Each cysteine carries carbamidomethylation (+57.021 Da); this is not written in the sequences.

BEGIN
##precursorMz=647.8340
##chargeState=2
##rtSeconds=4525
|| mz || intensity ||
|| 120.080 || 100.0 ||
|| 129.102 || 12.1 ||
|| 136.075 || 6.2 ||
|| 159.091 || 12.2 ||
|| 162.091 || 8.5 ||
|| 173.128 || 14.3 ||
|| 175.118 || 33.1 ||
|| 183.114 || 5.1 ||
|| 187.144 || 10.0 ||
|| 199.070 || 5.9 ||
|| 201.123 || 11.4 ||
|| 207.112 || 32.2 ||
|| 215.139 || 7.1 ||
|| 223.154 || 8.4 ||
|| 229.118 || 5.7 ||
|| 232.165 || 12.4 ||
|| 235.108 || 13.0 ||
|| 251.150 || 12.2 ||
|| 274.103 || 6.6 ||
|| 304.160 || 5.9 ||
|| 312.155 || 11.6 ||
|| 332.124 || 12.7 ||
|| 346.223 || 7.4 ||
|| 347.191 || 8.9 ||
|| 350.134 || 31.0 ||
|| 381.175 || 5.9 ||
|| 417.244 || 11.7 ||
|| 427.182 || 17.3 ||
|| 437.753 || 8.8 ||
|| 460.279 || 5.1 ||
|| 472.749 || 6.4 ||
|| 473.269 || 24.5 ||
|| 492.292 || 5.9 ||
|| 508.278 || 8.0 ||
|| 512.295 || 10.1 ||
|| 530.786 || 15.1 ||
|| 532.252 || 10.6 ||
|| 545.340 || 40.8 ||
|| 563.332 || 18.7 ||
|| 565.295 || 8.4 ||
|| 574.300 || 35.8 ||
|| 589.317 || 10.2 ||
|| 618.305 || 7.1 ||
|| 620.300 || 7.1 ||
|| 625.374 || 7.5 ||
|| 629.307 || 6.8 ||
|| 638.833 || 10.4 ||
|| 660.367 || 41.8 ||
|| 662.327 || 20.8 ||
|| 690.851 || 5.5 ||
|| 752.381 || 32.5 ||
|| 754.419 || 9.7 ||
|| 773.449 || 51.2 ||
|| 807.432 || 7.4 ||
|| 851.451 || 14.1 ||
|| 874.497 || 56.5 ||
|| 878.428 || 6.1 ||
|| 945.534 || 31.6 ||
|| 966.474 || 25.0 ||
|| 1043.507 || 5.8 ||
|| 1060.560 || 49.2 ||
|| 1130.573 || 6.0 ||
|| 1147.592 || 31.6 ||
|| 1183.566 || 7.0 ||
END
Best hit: FSDATLDKIER
Conf.: almost certain
Mods: none | Calculated mass: 1293.6565 Da | Precursor mass error: -2.3 ppm | Explained intensity: 65% | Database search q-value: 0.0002 | Protein: Prolow-density lipoprotein receptor-related protein 1 (LRP1, Q07954) | Protein's organism: Homo sapiens | Observed mass: 1293.653 Da | Peptide ends: one end was not made by the enzyme
Identified fragments: 175.118 (y1) | 304.160 (y2) | 417.244 (y3) | 545.340 (y4) | 660.367 (y5) | 773.449 (y6) | 874.497 (y7) | 437.753 (y7++) | 945.534 (y8) | 473.269 (y8++) | 1060.560 (y9) | 530.786 (y9++) | 1147.592 (y10) | 574.300 (y10++) | 235.108 (b2) | 350.134 (b3) | 878.428 (b8) | 1130.573 (y10-NH3) | 565.295 (y10-H2O++) | 332.124 (b3-H2O) | 207.112 (a2) | 638.833 (parent-H2O++) | 187.144 (internal TL-CO) | 201.123 (internal LD-CO) | 215.139 (internal TL) | 229.118 (internal LD) | 274.103 (internal SDA) | 120.080 (imm F)

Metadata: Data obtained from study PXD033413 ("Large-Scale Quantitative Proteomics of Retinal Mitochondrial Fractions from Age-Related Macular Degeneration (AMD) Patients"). Sampled organism(s): Homo sapiens. The sample: material: retinal pigment epithelium, organelle-enriched fraction; clinical group: no AMD (Minnesota Grading System stage 1). Peptides were generated by digestion with trypsin. The mass spectrometer used for acquisition was Orbitrap Fusion Lumos.